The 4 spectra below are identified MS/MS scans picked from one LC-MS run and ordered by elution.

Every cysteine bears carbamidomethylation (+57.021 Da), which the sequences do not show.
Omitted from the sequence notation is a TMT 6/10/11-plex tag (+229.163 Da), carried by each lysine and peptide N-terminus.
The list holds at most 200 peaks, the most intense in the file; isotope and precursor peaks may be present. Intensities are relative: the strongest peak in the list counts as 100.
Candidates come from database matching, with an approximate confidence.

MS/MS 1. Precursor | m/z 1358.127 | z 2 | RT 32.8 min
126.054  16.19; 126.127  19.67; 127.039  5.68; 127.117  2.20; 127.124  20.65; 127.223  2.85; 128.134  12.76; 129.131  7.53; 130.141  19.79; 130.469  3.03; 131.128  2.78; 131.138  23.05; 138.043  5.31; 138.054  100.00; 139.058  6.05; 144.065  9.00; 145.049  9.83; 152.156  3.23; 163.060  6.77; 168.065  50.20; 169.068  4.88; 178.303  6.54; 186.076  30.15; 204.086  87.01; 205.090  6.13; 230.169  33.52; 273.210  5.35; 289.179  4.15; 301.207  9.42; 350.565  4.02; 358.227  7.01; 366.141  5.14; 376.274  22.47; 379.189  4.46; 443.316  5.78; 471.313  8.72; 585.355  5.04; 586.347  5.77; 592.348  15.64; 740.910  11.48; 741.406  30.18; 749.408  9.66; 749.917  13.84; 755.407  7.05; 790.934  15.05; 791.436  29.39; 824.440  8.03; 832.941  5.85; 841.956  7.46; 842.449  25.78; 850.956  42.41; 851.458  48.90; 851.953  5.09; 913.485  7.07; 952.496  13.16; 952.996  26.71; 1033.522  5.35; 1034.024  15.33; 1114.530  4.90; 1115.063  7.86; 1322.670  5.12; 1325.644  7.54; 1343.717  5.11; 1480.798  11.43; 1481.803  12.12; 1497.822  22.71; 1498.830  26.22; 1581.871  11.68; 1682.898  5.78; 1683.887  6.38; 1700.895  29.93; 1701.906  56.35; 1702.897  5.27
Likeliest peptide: AGIN(+1216.42)ASYSEK as its M+1 isotope, 0.90
Calculated monoisotopic mass: 2713.2469 Da | Source protein: Cation-independent mannose-6-phosphate receptor (Igf2r, Q07113) | Order not fixed by the main ion series: S8-E9
Identified fragments: reporter ion (126.127) | reporter ion (127.124) | reporter ion (128.134) | reporter ion (129.131) | reporter ion (130.141) | reporter ion (131.138) | ox HexNAc fragment (138.054) | ox HexNAc fragment isotope (139.058) | ox HexNAc fragment (144.065) | ox HexNAc-2H2O (168.065) | ox HexNAc-2H2O isotope (169.068) | ox HexNAc-H2O (186.076) | ox HexNAc (204.086) | ox HexNAc isotope (205.090) | tag ion (230.169) | a1 (273.210) | b1 (301.207) | b2 (358.227) | ox HexHexNAc (366.141) | y1 (376.274) | a3 (443.316) | b3 (471.313) | b4 (585.355) | y3 (592.348) | Y0++ (749.408) | y4 (755.407) | y5-H2O (824.440) | y5 (842.449) | Y1++ (850.956) | Y1++ isotope (851.458) | Y1++ 2nd isotope (851.953) | y6 (913.485) | Y2++ (952.496) | Y2++ isotope (952.996) | Y3++ (1033.522) | Y3++ isotope (1034.024) | Y4++ (1114.530) | Y0 (1497.822) | Y0 isotope (1498.830) | Y1 (1700.895) | Y1 isotope (1701.906) | Y1 2nd isotope (1702.897)

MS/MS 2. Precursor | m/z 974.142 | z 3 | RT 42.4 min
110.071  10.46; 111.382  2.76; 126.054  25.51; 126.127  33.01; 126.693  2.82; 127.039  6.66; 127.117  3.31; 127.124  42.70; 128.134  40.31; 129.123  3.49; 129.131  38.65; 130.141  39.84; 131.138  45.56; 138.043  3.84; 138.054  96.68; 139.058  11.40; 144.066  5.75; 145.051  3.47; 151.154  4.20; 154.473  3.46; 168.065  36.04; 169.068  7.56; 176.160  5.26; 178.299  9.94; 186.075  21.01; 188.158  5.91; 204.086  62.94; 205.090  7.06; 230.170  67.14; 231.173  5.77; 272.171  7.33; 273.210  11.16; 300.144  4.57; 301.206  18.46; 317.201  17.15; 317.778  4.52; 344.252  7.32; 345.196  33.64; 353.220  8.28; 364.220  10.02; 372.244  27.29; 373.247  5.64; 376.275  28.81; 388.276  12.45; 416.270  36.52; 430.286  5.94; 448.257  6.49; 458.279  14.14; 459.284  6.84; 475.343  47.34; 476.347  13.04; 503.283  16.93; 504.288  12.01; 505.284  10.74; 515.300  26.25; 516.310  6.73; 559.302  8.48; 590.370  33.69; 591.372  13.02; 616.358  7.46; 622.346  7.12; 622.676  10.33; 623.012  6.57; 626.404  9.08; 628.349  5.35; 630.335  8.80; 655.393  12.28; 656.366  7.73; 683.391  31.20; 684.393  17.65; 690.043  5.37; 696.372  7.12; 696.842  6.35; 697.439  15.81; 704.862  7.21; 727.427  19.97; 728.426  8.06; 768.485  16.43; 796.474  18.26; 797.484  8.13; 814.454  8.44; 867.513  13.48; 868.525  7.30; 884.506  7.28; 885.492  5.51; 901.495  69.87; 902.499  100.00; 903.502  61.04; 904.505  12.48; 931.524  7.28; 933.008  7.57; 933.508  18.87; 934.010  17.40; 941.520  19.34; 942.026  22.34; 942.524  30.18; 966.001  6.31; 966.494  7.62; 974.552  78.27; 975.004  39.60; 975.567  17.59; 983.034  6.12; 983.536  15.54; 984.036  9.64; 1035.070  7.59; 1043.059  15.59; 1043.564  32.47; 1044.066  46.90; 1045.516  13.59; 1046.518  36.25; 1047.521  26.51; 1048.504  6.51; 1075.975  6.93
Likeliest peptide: DLGPALANSSHDVK, glycosylated (about 1038 Da of glycan, composition uncertain), 0.90
Identified fragments: immonium H (110.071) | reporter ion (126.127) | reporter ion (127.124) | reporter ion (128.134) | reporter ion (129.131) | reporter ion (130.141) | reporter ion (131.138) | ox HexNAc fragment (138.054) | ox HexNAc fragment isotope (139.058) | ox HexNAc fragment (144.066) | ox HexNAc-2H2O (168.065) | ox HexNAc-2H2O isotope (169.068) | ox HexNAc-H2O (186.075) | ox HexNAc (204.086) | ox HexNAc isotope (205.090) | tag ion (230.170) | tag ion isotope (231.173) | a1 (317.201) | b1 (345.196) | PALA internal (353.220) | y4++ (364.220) | y1 (376.275) | a2 (430.286) | b2 (458.279) | b2 isotope (459.284) | y2 (475.343) | y2 isotope (476.347) | b3 (515.300) | y3 (590.370) | y3 isotope (591.372) | a5 (655.393) | b5 (683.391) | b5 isotope (684.393) | y4 (727.427) | y4 isotope (728.426) | a6 (768.485) | b6 (796.474) | b6 isotope (797.484) | y5 (814.454) | b7 (867.513) | y6 (901.495) | Y0++ (941.520) | Y0++ isotope (942.026) | Y0++ 2nd isotope (942.524) | Y1++ (1043.059) | Y1++ isotope (1043.564) | Y1++ 2nd isotope (1044.066)

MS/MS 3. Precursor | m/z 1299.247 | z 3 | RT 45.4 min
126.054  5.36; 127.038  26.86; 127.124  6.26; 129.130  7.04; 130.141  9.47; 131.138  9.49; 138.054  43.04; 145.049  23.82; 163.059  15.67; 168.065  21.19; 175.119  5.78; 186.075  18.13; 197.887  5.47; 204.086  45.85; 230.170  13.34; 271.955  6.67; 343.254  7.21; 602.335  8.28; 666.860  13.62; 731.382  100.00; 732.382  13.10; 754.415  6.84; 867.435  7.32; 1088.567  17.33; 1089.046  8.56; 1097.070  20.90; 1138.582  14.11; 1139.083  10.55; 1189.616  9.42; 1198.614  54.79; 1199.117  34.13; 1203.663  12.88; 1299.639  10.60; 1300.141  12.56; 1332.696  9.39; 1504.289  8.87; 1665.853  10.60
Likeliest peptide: IN(+1702.58)TTSDEKDPTNPFR, 0.90
Calculated monoisotopic mass: 3894.7292 Da | Source protein: Disintegrin and metalloproteinase domain-containing protein 10 (Adam10, O35598) | Order not fixed by the main ion series: N2-D6, K8-D9, P10-F14
Identified fragments: reporter ion (127.124) | reporter ion (129.130) | reporter ion (130.141) | reporter ion (131.138) | ox HexNAc fragment (138.054) | ox HexNAc-2H2O (168.065) | y1 (175.119) | ox HexNAc-H2O (186.075) | ox HexNAc (204.086) | tag ion (230.170) | b1 (343.254) | y8++ (602.335) | y9++ (666.860) | y6 (731.382) | y6 isotope (732.382) | Y0++ (1097.070) | Y1++ (1198.614) | Y1++ isotope (1199.117) | y8 (1203.663) | y9 (1332.696)

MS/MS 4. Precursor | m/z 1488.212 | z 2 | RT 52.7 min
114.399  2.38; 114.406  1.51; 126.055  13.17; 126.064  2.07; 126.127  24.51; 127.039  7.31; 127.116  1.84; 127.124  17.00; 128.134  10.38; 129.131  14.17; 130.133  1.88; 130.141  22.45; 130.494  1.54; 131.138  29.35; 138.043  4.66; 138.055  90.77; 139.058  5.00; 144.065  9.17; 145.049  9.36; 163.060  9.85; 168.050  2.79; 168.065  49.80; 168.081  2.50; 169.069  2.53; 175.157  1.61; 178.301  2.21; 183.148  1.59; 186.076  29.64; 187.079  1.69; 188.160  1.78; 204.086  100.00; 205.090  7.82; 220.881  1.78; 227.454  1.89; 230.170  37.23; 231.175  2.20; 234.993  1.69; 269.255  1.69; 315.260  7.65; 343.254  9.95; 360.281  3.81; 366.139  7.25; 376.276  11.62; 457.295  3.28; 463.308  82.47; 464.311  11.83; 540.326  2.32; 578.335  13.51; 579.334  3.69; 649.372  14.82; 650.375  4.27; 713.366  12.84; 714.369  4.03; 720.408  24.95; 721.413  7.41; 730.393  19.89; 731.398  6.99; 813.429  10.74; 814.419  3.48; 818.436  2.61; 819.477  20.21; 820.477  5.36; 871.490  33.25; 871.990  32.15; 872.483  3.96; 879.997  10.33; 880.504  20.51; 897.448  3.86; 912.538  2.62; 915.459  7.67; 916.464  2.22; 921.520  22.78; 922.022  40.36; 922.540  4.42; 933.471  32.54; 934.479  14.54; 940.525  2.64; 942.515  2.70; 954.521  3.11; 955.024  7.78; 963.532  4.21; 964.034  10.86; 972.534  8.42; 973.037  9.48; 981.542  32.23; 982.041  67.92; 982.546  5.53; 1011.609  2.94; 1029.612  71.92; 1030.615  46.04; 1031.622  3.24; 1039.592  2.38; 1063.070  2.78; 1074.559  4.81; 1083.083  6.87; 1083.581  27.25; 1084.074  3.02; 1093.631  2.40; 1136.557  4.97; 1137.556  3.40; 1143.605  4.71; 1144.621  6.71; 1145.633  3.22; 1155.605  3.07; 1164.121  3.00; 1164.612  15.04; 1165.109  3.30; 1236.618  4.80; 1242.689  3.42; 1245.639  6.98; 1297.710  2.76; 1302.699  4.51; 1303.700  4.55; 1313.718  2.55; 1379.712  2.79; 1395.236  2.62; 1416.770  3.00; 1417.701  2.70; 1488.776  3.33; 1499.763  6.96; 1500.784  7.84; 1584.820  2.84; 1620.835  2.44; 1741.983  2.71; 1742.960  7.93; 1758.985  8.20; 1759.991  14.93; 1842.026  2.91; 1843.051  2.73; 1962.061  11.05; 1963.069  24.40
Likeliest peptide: LN(+1216.42)GTDPIVAADSK, 0.90
Calculated monoisotopic mass: 2974.4158 Da | Order not fixed by the main ion series: G3-D5, P6-I7
Identified fragments: reporter ion (126.127) | reporter ion (127.124) | reporter ion (128.134) | reporter ion (129.131) | reporter ion (130.133) | reporter ion (130.141) | reporter ion (131.138) | ox HexNAc fragment (138.055) | ox HexNAc fragment isotope (139.058) | ox HexNAc fragment (144.065) | ox HexNAc-2H2O (168.065) | ox HexNAc-2H2O isotope (169.069) | ox HexNAc-H2O (186.076) | ox HexNAc-H2O isotope (187.079) | ox HexNAc (204.086) | ox HexNAc isotope (205.090) | tag ion (230.170) | tag ion isotope (231.175) | a1 (315.260) | b1 (343.254) | ox HexHexNAc (366.139) | y1 (376.276) | b2 (457.295) | y2 (463.308) | y2 isotope (464.311) | y3 (578.335) | y3 isotope (579.334) | y4 (649.372) | y4 isotope (650.375) | b5-NH3 (713.366) | b5-NH3 isotope (714.369) | y5 (720.408) | y5 isotope (721.413) | b5 (730.393) | b5 isotope (731.398) | y6 (819.477) | y6 isotope (820.477) | Y0++ (879.997) | Y0++ isotope (880.504) | a7 (912.538) | b7 (940.525) | Y1++ (981.542) | Y1++ isotope (982.041) | Y1++ 2nd isotope (982.546) | y8-H2O (1011.609) | y8 (1029.612) | y8 isotope (1030.615) | y8 2nd isotope (1031.622) | b8 (1039.592) | Y2++ (1083.083) | y11 (1302.699) | y11 isotope (1303.700) | Y0 (1758.985) | Y0 isotope (1759.991)

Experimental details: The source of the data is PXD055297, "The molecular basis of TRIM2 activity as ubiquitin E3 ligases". The study covers Homo sapiens and Mus musculus. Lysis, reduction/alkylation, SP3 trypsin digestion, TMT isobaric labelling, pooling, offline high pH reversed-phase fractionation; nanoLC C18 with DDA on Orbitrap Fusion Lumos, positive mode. Sample details: method: TMT isobaric labelling, high pH reversed-phase fractionation, nanoLC-MS/MS DDA; fraction: fraction 10. Enzyme used for proteolysis: trypsin. Fragmentation mode: HCD.